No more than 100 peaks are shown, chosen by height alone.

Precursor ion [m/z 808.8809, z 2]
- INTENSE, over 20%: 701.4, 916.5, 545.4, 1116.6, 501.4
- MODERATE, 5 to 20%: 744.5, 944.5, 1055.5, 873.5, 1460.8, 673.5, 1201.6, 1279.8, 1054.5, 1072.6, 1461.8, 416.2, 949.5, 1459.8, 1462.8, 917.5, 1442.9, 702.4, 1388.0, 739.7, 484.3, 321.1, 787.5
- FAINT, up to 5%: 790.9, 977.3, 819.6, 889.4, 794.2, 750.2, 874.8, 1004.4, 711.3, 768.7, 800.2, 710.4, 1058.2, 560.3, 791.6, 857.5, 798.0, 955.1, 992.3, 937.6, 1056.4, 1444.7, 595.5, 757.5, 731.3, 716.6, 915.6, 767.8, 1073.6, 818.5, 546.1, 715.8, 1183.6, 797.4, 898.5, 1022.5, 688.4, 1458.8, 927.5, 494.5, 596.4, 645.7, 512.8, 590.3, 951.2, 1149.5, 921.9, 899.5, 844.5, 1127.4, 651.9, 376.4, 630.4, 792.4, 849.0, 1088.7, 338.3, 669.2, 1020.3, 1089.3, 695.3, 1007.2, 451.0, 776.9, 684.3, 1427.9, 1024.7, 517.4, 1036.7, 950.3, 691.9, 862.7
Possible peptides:
* [TMT6plex]-WEQAGDAEYYR (prob. 0.99)
Modified residues: a TMT 6/10/11-plex tag on the N-terminus; Chemical formula: C70[13C]4H102N17[15N]O23; Calculated monoisotopic mass: 1615.7470 Da; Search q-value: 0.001; Precursor neutral mass: 1615.747 Da; Order not shown by the fragments: G5-D6, Y10-R11
Marked peaks:
701.4: y5
916.5: b6
545.4: b2
1116.6: b8
501.4: y3
744.5: b4
944.5: y8
1055.5: y9-NH3
873.5: y7
673.5: b3
1201.6: y10
1279.8: b9
1054.5: y9-H2O
1072.6: y9
416.2: b1
917.5: b6 13C
702.4: y5 13C
1056.4: y9-NH3 13C
1073.6: y9 13C
1183.6: y10-H2O
898.5: b6-H2O
927.5: y8-NH3
630.4: y4
338.3: y2
517.4: a2

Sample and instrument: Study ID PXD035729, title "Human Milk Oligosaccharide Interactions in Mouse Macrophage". Sample source (organism): Mus musculus. The sample: strain: RAW 264.7; material: macrophage cells; extract: streptavidin enrichment of probe-crosslinked proteins. The digesting enzyme was trypsin. Fragmentation = CID. Fragment tolerance: 0.5 m/z.